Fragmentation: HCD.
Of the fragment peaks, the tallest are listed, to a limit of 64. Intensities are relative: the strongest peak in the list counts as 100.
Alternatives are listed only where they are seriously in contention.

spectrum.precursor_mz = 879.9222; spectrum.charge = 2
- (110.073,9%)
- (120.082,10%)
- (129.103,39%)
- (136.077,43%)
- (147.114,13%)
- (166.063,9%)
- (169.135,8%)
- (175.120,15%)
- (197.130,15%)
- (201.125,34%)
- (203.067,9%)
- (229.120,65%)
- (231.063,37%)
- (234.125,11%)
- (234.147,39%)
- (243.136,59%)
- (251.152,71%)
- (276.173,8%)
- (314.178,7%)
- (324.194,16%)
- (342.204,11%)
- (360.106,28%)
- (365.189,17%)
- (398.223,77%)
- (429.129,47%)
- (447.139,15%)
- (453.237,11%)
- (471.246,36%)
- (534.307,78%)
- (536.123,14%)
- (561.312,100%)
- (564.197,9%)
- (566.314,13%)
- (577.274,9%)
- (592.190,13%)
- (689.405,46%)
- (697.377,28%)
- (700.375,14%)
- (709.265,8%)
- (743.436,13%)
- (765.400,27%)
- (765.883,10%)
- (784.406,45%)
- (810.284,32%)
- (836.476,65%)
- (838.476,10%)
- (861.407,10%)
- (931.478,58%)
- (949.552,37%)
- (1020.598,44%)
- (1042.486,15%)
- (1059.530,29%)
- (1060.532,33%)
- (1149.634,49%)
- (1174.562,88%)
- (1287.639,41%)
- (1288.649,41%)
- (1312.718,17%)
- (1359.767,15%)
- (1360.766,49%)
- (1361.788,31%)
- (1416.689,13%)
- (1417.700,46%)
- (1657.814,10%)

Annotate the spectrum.
147.114 [y1 +K]; 234.147 [y2 +S]; 365.189 [y3 +M]; 561.312 [y5 +PV]; 689.405 [y6 +K]; 836.476 [y7 +F]; 949.552 [y8 +I]; 1020.598 [y9 +A]; 1149.634 [y10 +E]; 1312.718 [y11 +Y]; 700.375 [y12 2+ +S]; 231.063 [b2 +DD]; 360.106 [b3 +E]; 447.139 [b4 +S]; 810.284 [b7 +YEA]; 129.103 [y1-H2O]; 566.314 [y10-H2O 2+]; 429.129 [b4-H2O]; 592.190 [b5-H2O]; 203.067 [a2]; 120.082 [immonium F]; 136.077 [immonium Y]

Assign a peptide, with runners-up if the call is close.
DDESYEAIFKPVMSK - near certain

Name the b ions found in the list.
b2, b3, b4 and b7.

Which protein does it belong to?
Histone deacetylase 1 (HDAC1, Q13547), residues 233 to 247.

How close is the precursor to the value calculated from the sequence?
Error +6.6 ppm vs. calculated m/z 879.9164.